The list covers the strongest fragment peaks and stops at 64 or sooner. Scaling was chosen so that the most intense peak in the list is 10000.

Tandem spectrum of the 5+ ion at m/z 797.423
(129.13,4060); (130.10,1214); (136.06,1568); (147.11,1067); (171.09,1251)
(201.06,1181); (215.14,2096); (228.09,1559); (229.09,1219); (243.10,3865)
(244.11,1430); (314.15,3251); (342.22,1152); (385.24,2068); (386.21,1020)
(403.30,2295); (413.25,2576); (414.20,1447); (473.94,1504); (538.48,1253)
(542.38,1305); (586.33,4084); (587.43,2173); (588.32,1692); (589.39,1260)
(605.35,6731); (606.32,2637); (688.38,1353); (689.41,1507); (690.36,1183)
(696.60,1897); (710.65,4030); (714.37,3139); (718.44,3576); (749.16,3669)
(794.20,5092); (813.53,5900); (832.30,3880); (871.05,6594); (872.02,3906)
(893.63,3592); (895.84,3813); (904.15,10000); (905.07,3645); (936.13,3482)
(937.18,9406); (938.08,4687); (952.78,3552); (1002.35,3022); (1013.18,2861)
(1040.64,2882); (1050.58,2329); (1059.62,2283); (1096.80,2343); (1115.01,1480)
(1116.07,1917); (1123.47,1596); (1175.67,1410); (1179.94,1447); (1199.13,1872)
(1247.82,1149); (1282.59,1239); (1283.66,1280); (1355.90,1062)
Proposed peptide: LEAVVKDLIDEGHAATQLVNQLHDVVVENN[Deamidated]LSDKQK (confidence 60%) / LEAVVKDLIDEGHAATQLVNQLHDVVVEN[Deamidated]NLSDKQK (confidence 35%)
Source protein: Replication factor C subunit 4 (RFC4, P35249)
Interpreted peaks for the leading candidate:
147.11	y1
403.30	y3
605.35	y5
718.44	y6
1175.67	y10
813.53	y14++
1040.64	y18++
243.10	b2
314.15	b3
413.25	b4
710.65	b13++
952.78	b18++
1002.35	b19++
1123.47	b21++
749.16	b21+++
1179.94	b22++
871.05	b24+++
904.15	b25+++
937.18	b26+++
1013.18	b28+++
129.13	y1-H2O
215.14	a2
385.24	y3-H2O or a4
1096.80	b10 or y19++
1282.59	b12 or y23++
794.20	prec-H2O^5
606.32	y5 M+1

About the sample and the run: Sample organism: Homo sapiens. Conditions of this sample: strain: HEK293T; material: cells; extract: GFP-Trap immunoprecipitate, on-bead tryptic digest. The enzyme used for digestion was trypsin. MS/MS on Orbitrap Fusion, fragmentation by HCD. Fragment tolerance: 0.5 m/z.